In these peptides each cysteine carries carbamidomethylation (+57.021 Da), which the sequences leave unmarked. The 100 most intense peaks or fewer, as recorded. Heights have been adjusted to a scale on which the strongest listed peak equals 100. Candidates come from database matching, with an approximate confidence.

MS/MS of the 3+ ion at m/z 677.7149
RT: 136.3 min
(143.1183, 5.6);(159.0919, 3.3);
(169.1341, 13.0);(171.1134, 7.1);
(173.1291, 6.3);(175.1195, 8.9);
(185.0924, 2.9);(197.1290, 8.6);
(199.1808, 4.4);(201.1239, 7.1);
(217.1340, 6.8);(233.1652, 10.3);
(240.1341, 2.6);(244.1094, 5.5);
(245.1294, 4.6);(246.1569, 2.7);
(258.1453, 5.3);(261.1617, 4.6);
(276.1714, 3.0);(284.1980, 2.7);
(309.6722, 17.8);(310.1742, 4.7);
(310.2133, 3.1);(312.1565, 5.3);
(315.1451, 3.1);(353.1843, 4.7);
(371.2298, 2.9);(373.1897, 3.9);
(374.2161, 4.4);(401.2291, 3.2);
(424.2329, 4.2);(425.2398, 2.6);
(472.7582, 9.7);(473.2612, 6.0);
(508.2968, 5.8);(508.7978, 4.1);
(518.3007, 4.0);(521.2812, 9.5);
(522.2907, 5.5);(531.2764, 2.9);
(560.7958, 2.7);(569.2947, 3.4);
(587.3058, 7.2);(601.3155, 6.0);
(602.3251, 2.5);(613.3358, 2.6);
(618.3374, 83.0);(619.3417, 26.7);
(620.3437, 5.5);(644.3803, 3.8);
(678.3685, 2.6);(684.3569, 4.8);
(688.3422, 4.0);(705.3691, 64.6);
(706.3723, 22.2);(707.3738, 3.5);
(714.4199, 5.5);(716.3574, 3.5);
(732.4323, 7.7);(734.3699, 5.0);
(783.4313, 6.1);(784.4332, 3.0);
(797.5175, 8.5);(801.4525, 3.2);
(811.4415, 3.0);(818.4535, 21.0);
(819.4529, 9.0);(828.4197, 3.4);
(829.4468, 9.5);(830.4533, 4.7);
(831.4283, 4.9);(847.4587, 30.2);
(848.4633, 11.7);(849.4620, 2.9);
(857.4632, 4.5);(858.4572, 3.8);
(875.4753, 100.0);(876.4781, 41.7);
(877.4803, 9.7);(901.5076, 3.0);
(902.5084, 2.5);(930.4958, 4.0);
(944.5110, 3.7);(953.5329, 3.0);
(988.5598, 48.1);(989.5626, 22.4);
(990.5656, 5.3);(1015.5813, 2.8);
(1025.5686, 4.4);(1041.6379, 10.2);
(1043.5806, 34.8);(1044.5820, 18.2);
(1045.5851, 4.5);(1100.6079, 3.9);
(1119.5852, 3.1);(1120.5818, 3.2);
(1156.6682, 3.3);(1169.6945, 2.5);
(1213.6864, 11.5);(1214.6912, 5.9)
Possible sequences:
#1 IFKETIDPVIGLSPFQAR	0.99
Calculated monoisotopic mass: 2030.1201 Da; Share of listed intensity explained: 85%; Backbone bonds with an ion: 14 of 17; Organism: Staphylococcus aureus; Stretches of unproven order: I1-F2, K3-E4, T5-I6
Labelled peaks:
- 175.1195: y1
- 246.1569: y2
- 374.2161: y3
- 521.2812: y4
- 618.3374: y5
- 309.6722: y5++
- 705.3691: y6
- 353.1843: y6++
- 818.4535: y7
- 875.4753: y8
- 988.5598: y9
- 261.1617: b2
- 518.3007: b4
- 732.4323: b6
- 847.4587: b7
- 424.2329: b7++
- 944.5110: b8
- 472.7582: b8++
- 1043.5806: b9
- 1156.6682: b10
- 1213.6864: b11
- 601.3155: y5-NH3
- 688.3422: y6-NH3
- 857.4632: y8-H2O
- 714.4199: b6-H2O
- 829.4468: b7-H2O
- 1025.5686: b9-H2O
- 233.1652: a2
- 1015.5813: a9
- 143.1183: int IG-CO
- 169.1341: int PV-CO
- 171.1134: int IG
- 173.1291: int LS-CO
- 185.0924: int SP
- 197.1290: int PV
- 201.1239: int LS
- 217.1340: int PF-CO
- 240.1341: int KE-H2O
- 245.1294: int PF
- 258.1453: int KE
- 276.1714: int FK
- 284.1980: int IGL
- 310.2133: int PVI
- 312.1565: int DPV
- 371.2298: int IGLS
- 373.1897: int PFQ
- 425.2398: int IDPV
- 310.1742: y5++ isotope
- 473.2612: b8++ isotope
- 619.3417: y5 isotope
- 620.3437: y5 2nd isotope
- 706.3723: y6 isotope
- 707.3738: y6 2nd isotope
- 819.4529: y7 isotope
- 830.4533: b7-H2O isotope
- 848.4633: b7 isotope
- 849.4620: b7 2nd isotope
- 876.4781: y8 isotope
- 877.4803: y8 2nd isotope
- 989.5626: y9 isotope
- 990.5656: y9 2nd isotope
- 1044.5820: b9 isotope
- 1045.5851: b9 2nd isotope
- 1214.6912: b11 isotope

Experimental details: The sample originates from Staphylococcus aureus. Sample conditions: material: cytoplasmic proteins; method: label-free nanoLC-MS/MS. Peptides were produced with trypsin as the protease.